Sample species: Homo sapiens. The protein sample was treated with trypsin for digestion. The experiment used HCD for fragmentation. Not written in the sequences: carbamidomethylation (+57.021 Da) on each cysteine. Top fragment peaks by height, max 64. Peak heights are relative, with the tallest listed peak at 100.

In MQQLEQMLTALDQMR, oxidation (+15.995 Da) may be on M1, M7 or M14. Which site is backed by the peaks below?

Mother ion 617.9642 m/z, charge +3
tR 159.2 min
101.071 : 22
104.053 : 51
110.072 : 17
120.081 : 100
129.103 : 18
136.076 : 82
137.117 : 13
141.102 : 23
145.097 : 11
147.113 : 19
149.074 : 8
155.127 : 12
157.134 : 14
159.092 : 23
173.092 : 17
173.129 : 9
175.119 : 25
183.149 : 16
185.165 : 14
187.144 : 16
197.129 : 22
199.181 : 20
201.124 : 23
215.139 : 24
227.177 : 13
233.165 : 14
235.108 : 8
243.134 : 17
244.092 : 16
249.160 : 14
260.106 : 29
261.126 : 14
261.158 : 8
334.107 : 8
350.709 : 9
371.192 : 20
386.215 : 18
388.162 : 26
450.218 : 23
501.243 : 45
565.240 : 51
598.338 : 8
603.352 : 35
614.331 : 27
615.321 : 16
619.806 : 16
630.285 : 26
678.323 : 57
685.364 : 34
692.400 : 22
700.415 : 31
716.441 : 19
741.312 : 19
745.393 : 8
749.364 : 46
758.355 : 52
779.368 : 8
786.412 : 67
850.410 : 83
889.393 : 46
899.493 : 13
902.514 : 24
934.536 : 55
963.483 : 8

Ion evidence (y4 at 565.240, y5 at 678.323 and y7 at 850.410) fits M14, not M7. Evidence: y5 at 678.323, b6 at 758.355 and y7 at 850.410. Fits M14. Does not fit M1. The peptide is MQQLEQMLTALDQM(+15.99)R; the site is M14.

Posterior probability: 99%
Explained peaks:
y1	175.119
y3	450.218
y4	565.240
y5	678.323
y6	749.364
y7	850.410
y8	963.483
b2	260.106
b3	388.162
b4	501.243
b5	630.285
b6	758.355
b7	889.393
y3-CH4SO	386.215
y6-CH4SO	685.364
y7-CH4SO	786.412
y8-CH4SO	899.493
b6-NH3	741.312
internal QLE	371.192
imm(Q)	101.071
imm(M)	104.053